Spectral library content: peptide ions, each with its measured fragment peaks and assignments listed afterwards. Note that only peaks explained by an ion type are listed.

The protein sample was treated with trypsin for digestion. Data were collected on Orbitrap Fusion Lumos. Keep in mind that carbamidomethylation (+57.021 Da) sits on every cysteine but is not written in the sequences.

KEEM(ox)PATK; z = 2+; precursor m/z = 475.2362
(101.107 0.060)[a1] (129.102 1.000)[y1-H2O] (130.086 0.246)[y1-NH3]
(147.112 0.298)[y1] (230.149 0.166)[a2] (240.134 0.106)[b2-H2O]
(248.159 0.329)[y2] (398.239 0.121)[y4-H2O] (416.248 0.470)[y4]
(470.225 0.119)[b4-CH4SO] (517.192 0.121)[b4-NH3] (534.223 0.165)[b4]
(563.280 0.083)[y5] (628.330 0.170)[y6-CH4SO] (638.314 0.088)[b6-CH4SO]
(674.322 0.076)[y6-H2O] (692.327 0.324)[y6] (739.359 0.206)[b7-CH4SO]
(757.373 0.709)[y7-CH4SO] (803.356 0.170)[b7] (821.373 0.698)[y7]
(949.463 0.905)[precursor]
Confidence in the match: confident

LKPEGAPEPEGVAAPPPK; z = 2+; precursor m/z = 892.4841
(129.102 0.316)[y1-H2O] (147.112 0.019)[y1] (187.071 0.019)[internal-EG]
(195.112 0.053)[internal-PP] (199.107 0.088)[internal-PE-CO] (226.154 0.028)[y2-H2O]
(227.102 0.233)[internal-PE] (242.185 0.044)[b2] (244.165 0.179)[y2]
(284.123 0.245)[internal-PEG] (323.206 0.018)[y3-H2O] (341.217 0.454)[y3]
(355.159 0.323)[internal-PEGA] (420.257 0.027)[y4-H2O] (438.270 1.000)[y4]
(453.197 0.027)[internal-PEPE] (454.226 0.040)[internal-PEGVA] (481.767 0.067)[y10²⁺]
(509.307 0.066)[y5] (525.265 0.054)[internal-PEGVAA] (579.310 0.031)[b6-NH3]
(580.344 0.045)[y6] (581.252 0.079)[internal-PEGAPE] (594.814 0.033)[y12²⁺]
(596.337 0.038)[b6] (609.288 0.042)[internal-PEPEGV] (723.356 0.026)[y15²⁺]
(736.438 0.042)[y8] (962.529 0.202)[y10] (1091.556 0.024)[y11]
(1188.623 0.464)[y12] (1316.674 0.101)[y14] (1346.683 0.059)[b14]
(1542.773 0.231)[y16] (1670.852 0.053)[y17]
Confidence in the match: confident

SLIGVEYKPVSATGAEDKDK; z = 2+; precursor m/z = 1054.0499
(129.102 0.370)[y1-H2O] (157.097 0.062)[internal-GV] (173.128 0.185)[a2]
(201.123 0.203)[b2] (229.117 0.029)[internal-VE] (244.128 0.051)[y2-H2O]
(258.145 0.032)[internal-VSA] (262.139 0.067)[y2] (270.180 0.043)[internal-IGV]
(286.139 0.126)[internal-GVE] (292.166 0.129)[internal-YK] (296.196 0.032)[b3-H2O]
(314.207 0.075)[b3] (343.232 0.027)[a4] (353.217 0.100)[b4-H2O]
(359.153 0.031)[internal-DKD] (371.227 0.250)[b4] (390.234 0.112)[y3]
(399.223 0.069)[internal-IGVE] (421.207 0.064)[internal-EYK] (442.302 0.064)[a5]
(449.205 0.060)[internal-GVEY] (452.286 0.053)[b5-H2O] (470.298 0.076)[b5]
(505.261 0.088)[y4] (571.344 0.041)[a6] (581.326 0.055)[b6-H2O]
(599.337 0.064)[b6] (634.301 0.058)[y5] (705.340 0.033)[y6]
(762.365 0.123)[y7] (863.409 0.109)[y8] (934.439 0.076)[y9]
(1021.476 0.192)[y10] (1120.541 0.059)[y11] (1199.584 0.136)[y12-H2O]
(1217.597 1.000)[y12] (1345.693 0.180)[y13] (1508.760 0.053)[y14]
(1509.751 0.066)[y14 iso1] (1619.779 0.032)[y15-H2O] (1793.883 0.062)[y17]
(1906.966 0.063)[y18] (1960.980 0.050)[b19] (2107.080 0.303)[precursor]
Confidence in the match: confident

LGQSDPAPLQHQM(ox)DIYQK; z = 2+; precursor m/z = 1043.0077
(101.071 0.344)[immonium Q] (129.102 0.152)[y1-H2O] (136.075 0.183)[immonium Y]
(141.102 0.091)[internal-PA-CO] (147.112 0.135)[y1] (169.097 0.205)[internal-PA]
(171.112 0.112)[b2] (186.087 0.221)[internal-GQ] (257.161 0.259)[y2-H2O]
(258.144 0.426)[y2-NH3] (273.119 0.103)[internal-GQS] (275.170 0.216)[y2]
(292.128 0.168)[internal-YQ] (299.171 0.259)[b3] (313.113 0.111)[internal-QSD-H2O]
(331.123 0.133)[internal-QSD] (339.201 0.221)[internal-PLQ] (368.195 0.081)[b4-H2O]
(386.201 0.078)[b4] (388.144 0.168)[internal-GQSD] (438.236 0.435)[y3]
(483.216 0.285)[b5-H2O] (501.230 0.310)[b5] (551.320 0.267)[y4]
(604.317 0.165)[internal-PLQHQ] (644.349 0.150)[internal-PAPLQH] (651.311 0.104)[b7-H2O]
(666.346 0.102)[y5] (669.318 0.398)[b7] (749.382 0.123)[y6-CH4SO]
(877.443 0.121)[y7-CH4SO] (941.439 0.106)[y7] (1014.497 0.414)[y8-CH4SO]
(1078.502 0.302)[y8] (1206.571 0.194)[y9] (1352.691 1.000)[y11-CH4SO]
(1416.688 0.758)[y11] (1423.731 0.077)[y12-CH4SO] (1470.700 0.086)[y12-NH3]
(1520.780 0.258)[y13-CH4SO] (1584.782 0.527)[y13]
Confidence in the match: confident